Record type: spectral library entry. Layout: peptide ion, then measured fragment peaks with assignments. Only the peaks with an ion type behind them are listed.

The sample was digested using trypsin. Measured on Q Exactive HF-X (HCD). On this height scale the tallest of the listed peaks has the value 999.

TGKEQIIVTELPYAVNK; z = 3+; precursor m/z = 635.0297
102.057	129	imm. E
129.104	202	y1-H2O
136.077	121	imm. Y
147.115	151	y1
261.160	171	y2
329.186	309	b6++
346.196	286	y6++
360.227	87	y3
385.728	103	b7++
431.266	104	y4
476.783	79	b9-H2O++
485.790	77	b9++
541.303	56	b10-H2O++
544.276	103	b5
594.333	76	y5
691.386	999	y6
770.451	284	b7
804.474	186	y7
933.517	103	y8
1034.565	207	y9
1099.612	110	b10
1133.633	104	y10
Probability correct: 99%

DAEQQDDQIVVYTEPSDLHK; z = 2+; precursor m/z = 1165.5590
101.073	45	imm. Q
110.073	31	imm. H
159.079	52	a2
187.074	122	b2
240.101	124	int EQ-H2O
244.096	40	int QD
251.153	37	int LH
257.128	86	int QQ
258.110	108	int EQ
266.164	62	y2-H2O
284.175	169	y2
298.107	35	b3-H2O
316.118	169	b3
359.124	64	int QDD
372.155	61	int QQD
397.262	142	y3
426.166	39	b4-H2O
444.178	173	b4
472.209	33	int DDQI
487.185	126	int QQDD
512.288	40	y4
550.267	81	int PSDLH
554.230	36	b5-H2O
555.207	42	b5-NH3
572.237	158	b5
670.241	37	b6-NH3
678.364	60	y6-H2O
687.270	114	b6
696.376	979	y6
784.280	55	b7-H2O
785.268	42	b7-NH3
802.295	140	b7
807.409	109	y7-H2O
825.422	195	y7
908.455	29	y8-H2O
912.347	94	b8-H2O
913.335	99	b8-NH3
926.469	443	y8
930.354	269	b8
935.453	29	y16-NH3++
1025.428	105	b9-H2O
1026.412	120	b9-NH3
1043.442	396	b9
1071.520	86	y9-H2O
1089.534	999	y9
1124.501	56	b10-H2O
1125.485	77	b10-NH3
1142.508	226	b10
1170.597	51	y10-H2O
1188.604	609	y10
1224.563	45	b11-NH3
1241.577	99	b11
1269.656	37	y11-H2O
1287.673	587	y11
1400.758	150	y12
1511.779	36	y13-NH3
1528.810	56	y13
1529.823	62	y13 isotope
1758.880	66	y15
Probability correct: 99%

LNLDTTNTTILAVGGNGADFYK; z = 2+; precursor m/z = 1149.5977
129.104	36	y1-H2O
147.115	65	y1
200.142	44	a2
211.110	42	b2-NH3
217.084	28	int DT
228.137	433	b2
310.180	97	y2
317.150	28	int TTN
330.169	40	int LDT
341.223	69	b3
343.165	55	int NLD
439.223	32	b4-NH3
444.214	52	int NLDT
456.251	99	b4
457.251	142	y3
539.289	35	b5-H2O
557.302	71	b5
572.279	94	y4
640.340	58	b6-H2O
641.318	35	b6-NH3
643.311	33	y5
658.351	50	b6
700.337	121	y6
755.371	60	b7-NH3
772.395	51	b7
814.379	52	y7
855.436	42	b8-H2O
856.416	41	b8-NH3
871.403	151	y8
873.439	68	b8
911.403	33	y9-NH3
928.427	999	y9
956.482	102	b9-H2O
957.468	66	b9-NH3
974.497	38	b9
1027.497	431	y10
1069.567	70	b10-H2O
1070.558	71	b10-NH3
1081.514	31	y11-NH3
1087.574	48	b10
1098.535	581	y11
1140.593	28	prec-H2O++
1183.636	32	b11-NH3
1200.662	27	b11
1211.620	600	y12
1253.686	29	b12-H2O
1271.700	26	b12
1324.706	218	y13
1425.755	220	y14
1526.806	133	y15
1640.848	103	y16
1741.903	71	y17
1842.933	37	y18
Probability correct: 99%